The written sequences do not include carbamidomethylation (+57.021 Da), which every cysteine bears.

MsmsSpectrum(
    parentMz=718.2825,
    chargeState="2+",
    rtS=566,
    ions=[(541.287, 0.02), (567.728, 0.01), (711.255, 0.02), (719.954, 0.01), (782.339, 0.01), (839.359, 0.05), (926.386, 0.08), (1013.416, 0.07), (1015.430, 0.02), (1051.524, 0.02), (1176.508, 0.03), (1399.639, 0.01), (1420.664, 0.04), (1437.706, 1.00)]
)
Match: SGDYSSGGGYGGESR
Estimated confidence: 90%
Modifications: none | Molecular formula: C57H82N18O26 | Precursor error: -10.0 ppm | Share of listed intensity explained: 20% | Species: Periconia digitata | Precursor neutral mass: 1434.550 Da | Residues whose order the peaks leave open: S1-D3, G9-R15
Fragment matches:
y8: 782.339
y9 +G: 839.359
y10 +S: 926.386
y11 +S: 1013.416
y12 +Y: 1176.508
b8: 711.255

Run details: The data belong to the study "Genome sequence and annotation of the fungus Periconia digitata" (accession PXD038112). Origin (species): Periconia digitata. Experimental condition: strain: Y3 (CNCM I-4278); material: mycelium. Protein cleavage by trypsin. MS instrument: timsTOF Pro.